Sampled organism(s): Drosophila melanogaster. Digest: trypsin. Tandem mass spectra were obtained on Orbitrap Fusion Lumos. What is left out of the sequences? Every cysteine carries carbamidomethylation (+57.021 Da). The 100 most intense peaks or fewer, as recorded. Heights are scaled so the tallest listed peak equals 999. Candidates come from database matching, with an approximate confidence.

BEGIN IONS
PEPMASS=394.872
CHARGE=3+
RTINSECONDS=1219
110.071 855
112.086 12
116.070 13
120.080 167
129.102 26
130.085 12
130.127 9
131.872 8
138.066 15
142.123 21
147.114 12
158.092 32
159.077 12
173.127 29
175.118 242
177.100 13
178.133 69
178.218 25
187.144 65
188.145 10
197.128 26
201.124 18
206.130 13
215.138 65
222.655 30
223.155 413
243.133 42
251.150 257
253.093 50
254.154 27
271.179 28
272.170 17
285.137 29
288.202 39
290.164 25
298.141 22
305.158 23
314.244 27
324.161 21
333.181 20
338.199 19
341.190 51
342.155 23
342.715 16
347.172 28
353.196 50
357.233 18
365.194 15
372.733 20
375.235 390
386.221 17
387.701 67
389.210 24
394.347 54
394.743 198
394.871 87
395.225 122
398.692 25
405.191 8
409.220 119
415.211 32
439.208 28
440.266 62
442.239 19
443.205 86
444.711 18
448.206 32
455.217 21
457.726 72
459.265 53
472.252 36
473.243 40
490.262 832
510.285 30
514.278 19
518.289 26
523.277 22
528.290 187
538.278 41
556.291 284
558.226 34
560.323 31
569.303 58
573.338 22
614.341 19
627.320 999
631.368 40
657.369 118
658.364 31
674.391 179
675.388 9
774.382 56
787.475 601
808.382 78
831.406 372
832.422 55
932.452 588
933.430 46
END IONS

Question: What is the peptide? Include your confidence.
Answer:
- HITGFHDSIR: 0.99

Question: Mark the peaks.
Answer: 110.071 imm H | 112.086 imm R-NH3 | 120.080 imm F | 158.092 y1-NH3 | 159.077 internal TG | 173.127 internal SI-CO | 175.118 y1 | 187.144 internal IT-CO | 188.145 internal IT-CO iso1 | 197.128 internal IT-H2O | 201.124 internal SI | 215.138 internal IT | 223.155 a2 | 251.150 b2 | 253.093 internal HD | 271.179 y2-NH3 | 285.137 internal FH | 288.202 y2 | 305.158 y5-H2O 2+ | 342.155 internal GFH | 347.172 b6 2+ | 375.235 y3 | 387.701 y6 2+ | 394.871 prec 3+ | 409.220 b4 | 439.208 b8-H2O 2+ | 443.205 internal TGFH | 448.206 b8 2+ | 457.726 y8-H2O 2+ | 472.252 y4-H2O | 473.243 y4-NH3 | 490.262 y4 | 514.278 y9-H2O 2+ | 523.277 y9 2+ | 528.290 a5 | 538.278 b5-H2O | 556.291 b5 | 627.320 y5 | 774.382 y6 | 808.382 b7 | 831.406 y7 | 932.452 y8

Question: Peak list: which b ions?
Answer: b2, b4, b5, b6, b7 and b8.

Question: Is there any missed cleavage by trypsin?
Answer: No.

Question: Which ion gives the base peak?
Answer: Identity of m/z 627.320: y5 - the last 5 residues (HDSIR), charge 1+.